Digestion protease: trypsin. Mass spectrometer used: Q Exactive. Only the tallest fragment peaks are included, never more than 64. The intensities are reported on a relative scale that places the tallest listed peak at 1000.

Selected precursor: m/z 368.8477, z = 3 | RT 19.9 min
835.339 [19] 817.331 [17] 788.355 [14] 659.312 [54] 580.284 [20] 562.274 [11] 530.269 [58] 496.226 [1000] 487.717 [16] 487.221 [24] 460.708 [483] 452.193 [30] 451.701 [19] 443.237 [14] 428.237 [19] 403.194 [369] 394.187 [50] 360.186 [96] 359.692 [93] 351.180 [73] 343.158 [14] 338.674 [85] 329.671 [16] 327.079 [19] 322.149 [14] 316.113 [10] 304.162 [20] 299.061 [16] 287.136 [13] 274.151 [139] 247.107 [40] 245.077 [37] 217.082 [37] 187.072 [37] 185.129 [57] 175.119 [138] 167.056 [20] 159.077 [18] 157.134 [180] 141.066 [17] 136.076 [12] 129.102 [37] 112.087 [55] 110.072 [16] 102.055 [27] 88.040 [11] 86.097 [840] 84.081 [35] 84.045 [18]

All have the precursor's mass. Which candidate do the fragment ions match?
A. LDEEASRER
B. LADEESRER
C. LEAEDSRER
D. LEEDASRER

B
The counts of b and y ions that match are 4 for A, 8 for B, 4 for C and 4 for D.

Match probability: 0.99
Matched peaks: y1 at 175.119 | y2 at 304.162 | y4++ at 274.151 | y5++ at 338.674 | y6++ at 403.194 | y7++ at 460.708 | y8++ at 496.226 | b2 at 185.129 | y2-NH3 at 287.136 | y3-NH3 at 443.237 | y4-NH3 at 530.269 | y5-NH3 at 659.312 | y5-H2O++ at 329.671 | y6-NH3 at 788.355 | y6-H2O++ at 394.187 | y7-H2O++ at 451.701 | y7-NH3++ at 452.193 | y8-H2O++ at 487.221 | y8-NH3++ at 487.717 | a2 at 157.134 | internal-AD-CO at 159.077 | internal-AD at 187.072 | internal-ES at 217.082 | internal-DE at 245.077 | internal-ADE at 316.113 | immonium E-H2O at 84.045 | immonium L/I at 86.097 | immonium D at 88.040 | immonium E at 102.055 | immonium R-NH3 at 112.087